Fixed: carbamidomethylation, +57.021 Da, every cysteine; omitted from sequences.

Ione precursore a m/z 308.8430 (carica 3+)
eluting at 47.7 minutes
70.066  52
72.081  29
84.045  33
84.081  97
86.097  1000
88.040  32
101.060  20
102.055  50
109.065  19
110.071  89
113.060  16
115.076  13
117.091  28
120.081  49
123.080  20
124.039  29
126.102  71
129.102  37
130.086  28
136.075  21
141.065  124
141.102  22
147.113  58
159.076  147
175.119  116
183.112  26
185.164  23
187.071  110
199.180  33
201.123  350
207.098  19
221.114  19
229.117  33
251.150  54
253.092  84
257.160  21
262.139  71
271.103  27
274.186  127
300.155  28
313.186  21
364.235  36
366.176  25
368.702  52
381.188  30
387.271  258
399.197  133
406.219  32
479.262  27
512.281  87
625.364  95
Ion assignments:
86.097	imm. L/I
159.076	int GE-CO
399.197	y3
187.071	int GE
84.081	imm. K-NH3
625.364	y5
110.071	imm. H
512.281	y4
253.092	int HD
262.139	y2
147.113	y1
251.150	int LH
368.702	y6-H2O++
102.055	imm. E
129.102	y1-H2O
364.235	int LLH
84.045	imm. E-H2O
88.040	imm. D
406.219	y7++
381.188	y3-H2O
300.155	b3
130.086	y1-NH3
479.262	int LLHD
366.176	int LHD
313.186	y5++
Proposed peptides:
1. LGELLHDK	near certain, 99%
Modifications: none; Elemental formula: C41H69N11O13; Mass error: -0.5 ppm; Backbone bonds with an ion: 6 of 7; From protein: N-alpha-acetyltransferase 35, NatC auxiliary subunit (Naa35, Q6PHQ8); Precursor neutral mass: 923.507 Da; Residues whose order the peaks leave open: G2-E3

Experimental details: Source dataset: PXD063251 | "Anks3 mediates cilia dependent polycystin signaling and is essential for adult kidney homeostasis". Species sampled: Mus musculus. Sample conditions: strain: Pkd1 flox/flox; Pax8rtTA; TetOCre; material: primary kidney cell culture; extract: anti-Anks3 immunoprecipitate, 75 kDa gel band. The peptides come from proteins digested with trypsin. Mass spectrometer: Q Exactive Plus.